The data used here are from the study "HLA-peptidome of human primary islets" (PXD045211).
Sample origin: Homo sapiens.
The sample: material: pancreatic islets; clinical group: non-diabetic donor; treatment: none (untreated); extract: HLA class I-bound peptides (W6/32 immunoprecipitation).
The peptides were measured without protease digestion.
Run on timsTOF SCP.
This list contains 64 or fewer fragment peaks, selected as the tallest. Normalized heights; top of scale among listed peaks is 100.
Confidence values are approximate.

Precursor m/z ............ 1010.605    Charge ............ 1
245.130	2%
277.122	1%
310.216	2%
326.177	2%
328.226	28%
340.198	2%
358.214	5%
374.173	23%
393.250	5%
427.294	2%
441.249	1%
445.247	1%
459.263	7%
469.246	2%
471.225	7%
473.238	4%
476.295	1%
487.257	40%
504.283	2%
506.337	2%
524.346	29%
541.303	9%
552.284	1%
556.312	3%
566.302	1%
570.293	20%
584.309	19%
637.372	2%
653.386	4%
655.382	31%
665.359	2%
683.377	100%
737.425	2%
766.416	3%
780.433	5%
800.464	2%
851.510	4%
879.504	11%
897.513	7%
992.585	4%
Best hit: LPFEPVPVI
Probability: 0.99
Calculated mass: 1009.5848 Da; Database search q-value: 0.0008; From protein: Leucine--tRNA ligase, cytoplasmic (LARS1, Q9P2J5); Position in protein: 424-432; Taxon: Homo sapiens; Precursor neutral mass: 1009.598 Da; Order taken from the database: none
Peak labels:
245.130	2% = internal-PF
277.122	1% = internal-FE
310.216	2% = y3-H2O
326.177	2% = internal-EPV
328.226	28% = y3
340.198	2% = ?
358.214	5% = b3
374.173	23% = internal-PFE
393.250	5% = internal-PVPV
427.294	2% = y4
441.249	1% = ?
445.247	1% = ?
459.263	7% = a4
469.246	2% = b4-H2O
471.225	7% = internal-PFEP
473.238	4% = internal-FEPV
476.295	1% = ?
487.257	40% = b4
504.283	2% = ?
506.337	2% = ?
524.346	29% = y5
541.303	9% = ?
552.284	1% = ?
556.312	3% = a5
566.302	1% = b5-H2O
570.293	20% = internal-PFEPV
584.309	19% = b5
637.372	2% = ?
653.386	4% = y6
655.382	31% = a6
665.359	2% = ?
683.377	100% = b6
737.425	2% = ?
766.416	3% = ?
780.433	5% = b7
800.464	2% = y7
851.510	4% = a8
879.504	11% = b8
897.513	7% = y8
992.585	4% = parent-H2O